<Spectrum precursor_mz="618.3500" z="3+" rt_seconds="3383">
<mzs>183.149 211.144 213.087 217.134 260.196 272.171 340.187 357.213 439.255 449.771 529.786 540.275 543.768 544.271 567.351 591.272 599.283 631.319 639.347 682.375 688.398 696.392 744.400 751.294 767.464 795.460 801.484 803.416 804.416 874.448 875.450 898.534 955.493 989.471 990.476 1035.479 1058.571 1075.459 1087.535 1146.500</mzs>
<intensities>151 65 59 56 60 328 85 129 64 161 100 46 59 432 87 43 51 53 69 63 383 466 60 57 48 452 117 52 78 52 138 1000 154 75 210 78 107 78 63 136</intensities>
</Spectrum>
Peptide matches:
1) KDIPIEVC[Carbamidomethyl]PISNQVLK (very strong, 99%)
Mods: carbamidomethylation on C8 | Calculated mass: 1852.0128 Da | Error: +8.3 ppm | Explained intensity: 64% | From protein: Adenosine deaminase 2 (ADA2, Q9NZK5) | Protein positions: 401-416 | Precursor neutral mass: 1852.028 Da | Order not shown by the fragments: K1-I3, P4-I5, S11-V14, L15-K16
What each peak is: [(183.149, "int IP-CO"), (211.144, "int IP"), (260.196, "y2"), (340.187, "b3-NH3"), (357.213, "b3"), (439.255, "int DIPI"), (449.771, "y8²⁺"), (529.786, "y9²⁺"), (540.275, "int PISNQ"), (567.351, "b5"), (599.283, "int PIEVC[Carbamidomethyl]"), (639.347, "int PISNQV"), (688.398, "y6"), (696.392, "b6"), (767.464, "a7"), (795.460, "b7"), (801.484, "y7"), (898.534, "y8"), (955.493, "b8"), (1058.571, "y9")]

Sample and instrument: Organism of origin: Homo sapiens. Conditions of this sample: material: exosomes (extracellular vesicles) from AML blasts; clinical group: acute myeloid leukemia; method: LC-MS/MS, Q Exactive. Cleavage enzyme: trypsin. These are HCD spectra.